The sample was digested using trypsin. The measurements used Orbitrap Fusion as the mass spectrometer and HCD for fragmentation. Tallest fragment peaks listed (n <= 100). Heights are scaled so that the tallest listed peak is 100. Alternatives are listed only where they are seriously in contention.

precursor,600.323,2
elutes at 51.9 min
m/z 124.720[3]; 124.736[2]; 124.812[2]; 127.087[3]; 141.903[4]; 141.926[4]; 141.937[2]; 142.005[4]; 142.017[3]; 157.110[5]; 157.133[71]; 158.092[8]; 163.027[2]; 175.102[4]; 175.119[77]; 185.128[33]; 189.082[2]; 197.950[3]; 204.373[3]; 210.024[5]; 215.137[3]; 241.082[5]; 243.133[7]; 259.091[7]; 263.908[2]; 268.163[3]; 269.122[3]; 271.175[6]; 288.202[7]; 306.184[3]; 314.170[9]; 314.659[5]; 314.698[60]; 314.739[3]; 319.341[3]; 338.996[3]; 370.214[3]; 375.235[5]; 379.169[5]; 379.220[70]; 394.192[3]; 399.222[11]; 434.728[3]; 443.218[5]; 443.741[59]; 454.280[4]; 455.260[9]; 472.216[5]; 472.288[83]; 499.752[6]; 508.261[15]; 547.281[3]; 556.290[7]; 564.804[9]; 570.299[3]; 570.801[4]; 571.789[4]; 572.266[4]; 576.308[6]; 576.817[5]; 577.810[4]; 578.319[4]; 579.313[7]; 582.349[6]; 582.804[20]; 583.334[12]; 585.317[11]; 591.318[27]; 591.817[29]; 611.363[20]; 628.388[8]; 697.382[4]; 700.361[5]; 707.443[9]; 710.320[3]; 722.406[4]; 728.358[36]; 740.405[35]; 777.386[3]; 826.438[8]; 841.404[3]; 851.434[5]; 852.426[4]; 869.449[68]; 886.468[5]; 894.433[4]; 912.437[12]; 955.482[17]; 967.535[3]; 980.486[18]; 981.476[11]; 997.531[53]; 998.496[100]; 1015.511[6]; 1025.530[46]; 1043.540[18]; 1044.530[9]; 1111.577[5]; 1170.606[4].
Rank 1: ALEEERPSLR
Probability correct: 0.99
Modifications: none | Molecular formula: C50H86N16O18 | Theoretical neutral mass: 1198.6306 Da | Matched intensity: 77% | Bond coverage: 9 of 9 | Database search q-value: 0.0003 | Precursor neutral mass: 1198.631 Da | Residues the ladder does not order: none
Interpreted peaks:
175.119  y1
288.202  y2
375.235  y3
472.288  y4
628.388  y5
314.698  y5 2+
379.220  y6 2+
886.468  y7
443.741  y7 2+
1015.511  y8
508.261  y8 2+
564.804  y9 2+
185.128  b2
314.170  b3
443.218  b4
728.358  b6
912.437  b8
1025.530  b9
157.110  y1-H2O
158.092  y1-NH3
271.175  y2-NH3
454.280  y4-H2O
455.260  y4-NH3
611.363  y5-NH3
306.184  y5-NH3 2+
740.405  y6-NH3
370.214  y6-H2O 2+
869.449  y7-NH3
998.496  y8-NH3
499.752  y8-NH3 2+
1111.577  y9-NH3
556.290  y9-NH3 2+
894.433  b8-H2O
157.133  a2
700.361  a6
997.531  a9
591.318  prec-H2O 2+
215.137  internal LE-CO
241.082  internal EE-H2O
243.133  internal LE
259.091  internal EE
591.817  prec-H2O 2+ 13C